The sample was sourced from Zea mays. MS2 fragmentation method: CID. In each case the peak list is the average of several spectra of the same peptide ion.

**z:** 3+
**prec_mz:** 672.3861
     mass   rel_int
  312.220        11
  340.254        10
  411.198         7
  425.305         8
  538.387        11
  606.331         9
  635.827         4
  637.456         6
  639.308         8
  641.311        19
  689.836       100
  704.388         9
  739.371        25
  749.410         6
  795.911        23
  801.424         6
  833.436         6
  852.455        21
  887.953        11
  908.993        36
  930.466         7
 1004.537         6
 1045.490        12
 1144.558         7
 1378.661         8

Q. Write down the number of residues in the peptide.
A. 18 residues.

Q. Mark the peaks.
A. 801.424 (y7) | 930.466 (y8) | 1045.490 (y9) | 1144.558 (y10) | 641.311 (y11++) | 1378.661 (y12) | 689.836 (y12++) | 739.371 (y13++) | 795.911 (y14++) | 852.455 (y15++) | 908.993 (y16++) | 606.331 (y16+++) | 312.220 (b3) | 425.305 (b4) | 538.387 (b5) | 637.456 (b6) | 340.254 (internal LLL)

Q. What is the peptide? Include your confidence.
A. VVLLLVPHVDESFHAALR 99%